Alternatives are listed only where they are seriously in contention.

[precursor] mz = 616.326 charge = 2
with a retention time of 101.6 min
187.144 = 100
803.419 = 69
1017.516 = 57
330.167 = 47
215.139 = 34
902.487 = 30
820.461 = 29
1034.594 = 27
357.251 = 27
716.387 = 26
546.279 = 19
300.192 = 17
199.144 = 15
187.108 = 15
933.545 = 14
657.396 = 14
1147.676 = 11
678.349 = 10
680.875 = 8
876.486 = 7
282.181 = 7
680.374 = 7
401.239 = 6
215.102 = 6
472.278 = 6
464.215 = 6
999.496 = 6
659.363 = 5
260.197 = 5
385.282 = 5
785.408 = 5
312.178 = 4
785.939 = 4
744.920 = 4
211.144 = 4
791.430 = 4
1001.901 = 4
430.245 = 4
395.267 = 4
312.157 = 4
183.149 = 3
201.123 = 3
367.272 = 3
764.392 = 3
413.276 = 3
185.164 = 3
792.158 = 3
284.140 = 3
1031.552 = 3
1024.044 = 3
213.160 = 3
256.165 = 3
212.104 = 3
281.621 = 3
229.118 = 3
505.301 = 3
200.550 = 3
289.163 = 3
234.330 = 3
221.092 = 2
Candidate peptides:
1. TLDVSGISFHR, probability 0.99
Mods: none | Monoisotopic mass: 1230.6357 Da | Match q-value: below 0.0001 | Source protein: Enoyl-[acyl-carrier-protein] reductase [NADH] (fabI, Q8KFH6) | Protein positions: 122-132 | Protein's organism: Chlorobaculum tepidum | Order taken from the database: T1-L2, S8-F9, H10-R11
Peaks accounted for: 187.108 is int. VS | 187.144 is a(2) | 201.123 is int. IS | 215.102 is int. DV | 215.139 is b(2) | 229.118 is int. LD | 312.157 is b(3)-H2O | 312.178 is y(2) | 330.167 is b(3) | 546.279 is y(4) | 659.363 is y(5) | 716.387 is y(6) | 785.408 is y(7)-H2O | 803.419 is y(7) | 902.487 is y(8) | 999.496 is y(9)-H2O | 1017.516 is y(9)

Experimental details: The biological source of the sample is Chlorobaculum tepidum TLS. Conditions of this sample: material: whole cell lysate; time: 40 hours post incubation. Digestion of the proteins employed trypsin. Ions fragmented via HCD.